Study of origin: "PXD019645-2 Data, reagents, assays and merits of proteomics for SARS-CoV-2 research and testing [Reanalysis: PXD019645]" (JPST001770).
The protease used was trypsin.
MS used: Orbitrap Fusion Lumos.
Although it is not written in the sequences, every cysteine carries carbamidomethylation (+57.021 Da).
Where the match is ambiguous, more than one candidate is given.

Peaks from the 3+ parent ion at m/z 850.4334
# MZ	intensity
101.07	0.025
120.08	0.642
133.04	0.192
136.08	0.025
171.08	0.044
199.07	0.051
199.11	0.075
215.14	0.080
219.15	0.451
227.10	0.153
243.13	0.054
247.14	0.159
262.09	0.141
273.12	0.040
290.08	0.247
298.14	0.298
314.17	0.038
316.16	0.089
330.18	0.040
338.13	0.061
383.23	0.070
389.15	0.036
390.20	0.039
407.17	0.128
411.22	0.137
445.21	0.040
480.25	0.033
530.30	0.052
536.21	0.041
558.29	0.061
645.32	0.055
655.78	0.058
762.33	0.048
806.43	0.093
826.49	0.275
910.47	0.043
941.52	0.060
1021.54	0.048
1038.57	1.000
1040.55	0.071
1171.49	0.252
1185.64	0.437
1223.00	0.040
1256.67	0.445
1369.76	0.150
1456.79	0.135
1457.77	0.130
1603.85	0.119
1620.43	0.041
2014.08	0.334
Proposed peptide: FVCEPEALFSLAFPDNQRPALK
Confidence in the match: firm
Elemental formula: C117H177N29O33S
Calculated monoisotopic mass: 2548.2784 Da
Precursor error: -0.0 ppm
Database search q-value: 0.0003
Measured neutral mass: 2548.278 Da
Assignments:
1038.57 y9
120.08 imm. F
219.15 a2
1256.67 y11
1185.64 y10
2014.08 y18
298.14 int. PEA
826.49 y7
290.08 int. CE
133.04 imm. C(cam)
247.14 b2
227.10 int. EP
1369.76 y12
262.09 int. CE-CO
411.22 int. PEAL
1456.79 y13
407.17 b3
1603.85 y14
316.16 int. AFP
199.11 int. EP-CO
558.29 int. PEALF
941.52 y8
645.32 int. PEALFS
1021.54 y9-NH3
314.17 int. EAL
389.15 int. VCE
101.07 imm. Q